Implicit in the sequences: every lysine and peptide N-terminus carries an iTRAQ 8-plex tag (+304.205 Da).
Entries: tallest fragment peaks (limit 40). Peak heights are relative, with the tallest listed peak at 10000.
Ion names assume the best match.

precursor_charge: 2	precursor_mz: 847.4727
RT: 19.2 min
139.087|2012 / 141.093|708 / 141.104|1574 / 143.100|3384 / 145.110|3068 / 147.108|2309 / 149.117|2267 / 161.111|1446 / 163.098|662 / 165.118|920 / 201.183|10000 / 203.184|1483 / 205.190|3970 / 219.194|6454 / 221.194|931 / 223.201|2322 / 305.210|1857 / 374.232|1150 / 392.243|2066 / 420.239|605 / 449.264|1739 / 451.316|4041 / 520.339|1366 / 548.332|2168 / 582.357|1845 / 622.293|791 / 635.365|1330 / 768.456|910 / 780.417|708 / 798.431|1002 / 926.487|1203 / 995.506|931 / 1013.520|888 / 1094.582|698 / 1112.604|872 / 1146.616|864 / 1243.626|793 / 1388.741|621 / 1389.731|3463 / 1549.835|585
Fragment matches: 451.32 is y1, 582.36 is y2, 768.46 is y4, 1146.62 is y7, 392.24 is b1, 449.26 is b2, 548.33 is b3, 635.37 is b4, 798.43 is b5, 926.49 is b6, 1013.52 is b7, 1243.63 is b9, 780.42 is b5-H2O, 995.51 is b7-H2O, 1094.58 is b8-H2O, 520.34 is a3, 305.21 is cleaved tag
Putative IDs:
1) SGVSYQSVMK: 99%
Monoisotopic mass: 1692.9330 Da | Mass error: -1.3 ppm | Share of listed intensity explained: 32% | Bonds covered: 9 of 9 | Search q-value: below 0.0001 | Measured neutral mass: 1692.931 Da

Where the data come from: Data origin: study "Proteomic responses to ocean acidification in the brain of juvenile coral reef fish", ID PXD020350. Organism: Acanthochromis polyacanthus. The sample: material: whole brain; time: juvenile, 5 weeks old; extract: protein, tryptic peptides, SCX fractionated; mixed channels: control and elevated CO2 (short-term, long-term, inter-generational) for sensitive and tolerant parental phenotypes. Digestion of the proteins employed trypsin. Instrument = Q Exactive HF.